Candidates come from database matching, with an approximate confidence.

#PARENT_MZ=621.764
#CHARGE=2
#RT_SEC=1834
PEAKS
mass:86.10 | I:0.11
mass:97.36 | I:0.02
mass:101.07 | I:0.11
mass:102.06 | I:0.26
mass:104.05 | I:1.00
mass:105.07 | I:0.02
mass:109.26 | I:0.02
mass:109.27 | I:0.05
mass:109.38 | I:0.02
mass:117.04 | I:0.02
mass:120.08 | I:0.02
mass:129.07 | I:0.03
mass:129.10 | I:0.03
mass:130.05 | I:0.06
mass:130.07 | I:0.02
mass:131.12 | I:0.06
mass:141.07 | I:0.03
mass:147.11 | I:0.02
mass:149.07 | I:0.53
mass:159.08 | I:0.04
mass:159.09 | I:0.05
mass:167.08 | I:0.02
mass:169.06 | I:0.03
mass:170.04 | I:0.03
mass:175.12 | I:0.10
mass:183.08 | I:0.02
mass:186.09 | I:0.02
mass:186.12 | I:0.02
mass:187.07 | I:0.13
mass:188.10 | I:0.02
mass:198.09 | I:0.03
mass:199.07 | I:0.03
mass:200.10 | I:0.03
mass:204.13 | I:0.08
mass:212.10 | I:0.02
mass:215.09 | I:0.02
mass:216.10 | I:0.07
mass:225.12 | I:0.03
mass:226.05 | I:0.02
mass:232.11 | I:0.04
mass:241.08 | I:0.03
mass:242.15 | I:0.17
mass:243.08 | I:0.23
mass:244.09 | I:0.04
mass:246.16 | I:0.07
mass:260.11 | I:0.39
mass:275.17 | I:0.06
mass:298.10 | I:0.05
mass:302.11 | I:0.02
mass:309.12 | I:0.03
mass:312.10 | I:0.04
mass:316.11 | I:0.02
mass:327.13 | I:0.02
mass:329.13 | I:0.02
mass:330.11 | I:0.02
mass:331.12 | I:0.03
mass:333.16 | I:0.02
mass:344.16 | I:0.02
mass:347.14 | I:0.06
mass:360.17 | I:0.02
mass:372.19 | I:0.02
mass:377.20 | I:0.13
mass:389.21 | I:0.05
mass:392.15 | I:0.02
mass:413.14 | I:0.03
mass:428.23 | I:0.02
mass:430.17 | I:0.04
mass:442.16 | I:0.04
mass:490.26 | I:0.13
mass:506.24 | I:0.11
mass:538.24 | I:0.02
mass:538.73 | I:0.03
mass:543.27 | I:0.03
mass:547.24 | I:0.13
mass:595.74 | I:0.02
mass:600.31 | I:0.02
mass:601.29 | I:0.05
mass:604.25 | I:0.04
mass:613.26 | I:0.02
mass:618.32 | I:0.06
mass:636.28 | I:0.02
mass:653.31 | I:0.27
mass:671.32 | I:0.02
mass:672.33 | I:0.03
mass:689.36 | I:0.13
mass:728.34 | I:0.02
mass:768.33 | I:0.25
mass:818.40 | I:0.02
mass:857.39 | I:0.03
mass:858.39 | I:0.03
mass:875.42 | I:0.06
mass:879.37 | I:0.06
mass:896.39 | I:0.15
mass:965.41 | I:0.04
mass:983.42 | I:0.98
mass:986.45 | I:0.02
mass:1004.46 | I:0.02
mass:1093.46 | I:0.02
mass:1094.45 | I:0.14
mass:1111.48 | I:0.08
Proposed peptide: MQSQDFEMAR, near certain
Elemental formula: C50H79N15O18S2; Monoisotopic mass: 1241.5169 Da; Matched intensity: 62%; Backbone bonds with an ion: 9 of 9; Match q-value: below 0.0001; Observed mass: 1241.513 Da; Residues the ladder does not order: none
Ion assignments: 175.12 (y1) | 246.16 (y2) | 377.20 (y3) | 506.24 (y4) | 653.31 (y5) | 768.33 (y6) | 896.39 (y7) | 983.42 (y8) | 1111.48 (y9) | 260.11 (b2) | 347.14 (b3) | 360.17 (y3-17) | 636.28 (y5-17) | 879.37 (y7-17) | 965.41 (y8-18) | 1093.46 (y9-18) | 1094.45 (y9-17) | 547.24 (y9-18(2+)) | 243.08 (b2-17) | 329.13 (b3-18) | 330.11 (b3-17) | 232.11 (a2) | 613.26 (prec-17(2+)) | 188.10 (QS-28 internal) | 198.09 (QS-18 internal) | 216.10 (QS internal) | 244.09 (QD internal) | 331.12 (SQD internal) | 344.16 (QSQ internal) | 392.15 (DFE internal) | 101.07 (Q immonium) | 102.06 (E immonium) | 104.05 (M immonium) | 120.08 (F immonium)
Likely also present: LQWDQGEEGEAQTNAGK [z=3] - 147.11 (y1) | 204.13 (y2) | 242.15 (b2) | 275.17 (y3) | 389.21 (y4) | 428.23 (b3) | 490.26 (y5) | 618.32 (y6) | 671.32 (b5) | 689.36 (y7) | 728.34 (b6) | 818.40 (y8) | 875.42 (y9) | 1004.46 (y10)

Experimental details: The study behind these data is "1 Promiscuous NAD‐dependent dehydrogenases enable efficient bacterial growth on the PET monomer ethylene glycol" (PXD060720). Sample origin: Paracoccus denitrificans SD1. Experimental condition: material: cells. The proteins were cleaved with trypsin. The peptide ions were fragmented by HCD; the mass spectrometer was Orbitrap Exploris 480.